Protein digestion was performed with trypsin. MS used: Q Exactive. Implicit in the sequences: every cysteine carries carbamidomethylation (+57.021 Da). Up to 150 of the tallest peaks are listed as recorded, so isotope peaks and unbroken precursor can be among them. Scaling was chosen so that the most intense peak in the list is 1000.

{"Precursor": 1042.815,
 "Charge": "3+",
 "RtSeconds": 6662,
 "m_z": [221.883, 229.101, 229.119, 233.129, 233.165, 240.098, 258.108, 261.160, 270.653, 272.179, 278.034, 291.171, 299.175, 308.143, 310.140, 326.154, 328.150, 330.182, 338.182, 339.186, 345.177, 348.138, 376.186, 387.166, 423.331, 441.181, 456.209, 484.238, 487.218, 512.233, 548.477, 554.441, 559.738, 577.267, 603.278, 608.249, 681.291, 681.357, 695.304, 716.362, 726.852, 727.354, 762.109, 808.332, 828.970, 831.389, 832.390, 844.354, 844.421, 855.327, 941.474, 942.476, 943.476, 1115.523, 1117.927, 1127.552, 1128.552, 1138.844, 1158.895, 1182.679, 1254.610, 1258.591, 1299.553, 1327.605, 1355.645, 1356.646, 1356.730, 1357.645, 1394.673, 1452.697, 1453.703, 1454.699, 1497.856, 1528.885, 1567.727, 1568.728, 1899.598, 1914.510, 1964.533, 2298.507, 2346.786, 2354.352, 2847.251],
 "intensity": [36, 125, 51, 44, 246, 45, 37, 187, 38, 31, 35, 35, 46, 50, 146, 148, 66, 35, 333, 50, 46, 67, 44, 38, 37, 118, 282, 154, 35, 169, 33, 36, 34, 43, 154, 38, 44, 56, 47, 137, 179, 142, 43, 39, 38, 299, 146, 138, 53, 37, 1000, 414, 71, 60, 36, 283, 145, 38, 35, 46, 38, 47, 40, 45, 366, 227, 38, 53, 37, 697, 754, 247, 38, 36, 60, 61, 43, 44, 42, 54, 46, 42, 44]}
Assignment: FLYDSSMPTEQFIDPPMWPYTLEYR
Confidence: 0.98
Modified residues: none; Formula: C147H204N30O42S2; Calculated monoisotopic mass: 3125.4191 Da; Matched intensity: 76%; Cleavages seen: 12 of 24; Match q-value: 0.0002; Neutral mass: 3125.423 Da
Marked peaks:
229.10 int. MP
229.12 int. ID
233.17 a2
240.10 int. EQ-H2O
258.11 int. EQ
261.16 b2
310.14 int. DPP
326.15 int. PPM
328.15 int. PTE
338.18 y2
339.19 y2 M+1
376.19 int. FID
441.18 int. DPPM
456.21 int. PTEQ
512.23 int. PPMW
603.28 int. PTEQF
681.36 y5
695.30 b6-H2O
716.36 int. PTEQFI
726.85 y11 2+
727.35 y11 2+ M+1
844.35 b7
844.42 y6
941.47 y7
942.48 y7 M+1
943.48 y7 M+2
1127.55 y8
1128.55 y8 M+1
1258.59 y9
1299.55 b11
1355.65 y10
1356.65 y10 M+1
1357.65 y10 M+2
1452.70 y11
1453.70 y11 M+1
1454.70 y11 M+2
1567.73 y12
1568.73 y12 M+1